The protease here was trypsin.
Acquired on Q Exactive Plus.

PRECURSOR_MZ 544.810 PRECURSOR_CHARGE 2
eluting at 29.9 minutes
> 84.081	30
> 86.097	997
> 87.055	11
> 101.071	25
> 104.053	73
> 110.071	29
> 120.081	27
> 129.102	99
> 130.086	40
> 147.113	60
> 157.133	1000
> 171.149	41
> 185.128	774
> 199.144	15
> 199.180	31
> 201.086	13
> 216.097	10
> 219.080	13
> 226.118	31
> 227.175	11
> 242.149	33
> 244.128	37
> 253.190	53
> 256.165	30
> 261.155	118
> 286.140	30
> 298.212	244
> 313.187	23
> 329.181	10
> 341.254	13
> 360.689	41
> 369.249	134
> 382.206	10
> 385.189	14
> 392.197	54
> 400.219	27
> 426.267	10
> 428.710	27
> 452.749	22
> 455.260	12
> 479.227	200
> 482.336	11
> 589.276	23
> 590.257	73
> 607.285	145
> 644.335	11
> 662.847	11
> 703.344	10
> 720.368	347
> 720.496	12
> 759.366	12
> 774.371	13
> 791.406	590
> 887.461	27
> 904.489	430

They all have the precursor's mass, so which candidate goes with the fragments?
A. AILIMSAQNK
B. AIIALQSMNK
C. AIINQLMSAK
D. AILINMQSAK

AIIALQSMNK (B). The b and y ions that match come to 7 for A, 14 for B, 6 for C and 6 for D.

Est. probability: 0.99
Assignments:
147.113,y1 +K
261.155,y2 +N
392.197,y3 +M
479.227,y4 +S
607.285,y5 +Q
720.368,y6 +L
360.689,y6 2+
791.406,y7 +A
904.489,y8 +I
452.749,y8 2+
185.128,b2 +AI
298.212,b3 +I
369.249,b4 +A
482.336,b5 +L
129.102,y1-H2O
130.086,y1-NH3
244.128,y2-NH3
589.276,y5-H2O
590.257,y5-NH3
703.344,y6-NH3
887.461,y8-NH3
157.133,a2
341.254,a4
199.180,int II-CO
216.097,int QS
219.080,int SM
227.175,int II
242.149,int LQ
313.187,int ALQ
329.181,int LQS
400.219,int ALQS
84.081,K-NH3 immonium
86.097,L/I immonium
87.055,N immonium
101.071,Q immonium
104.053,M immonium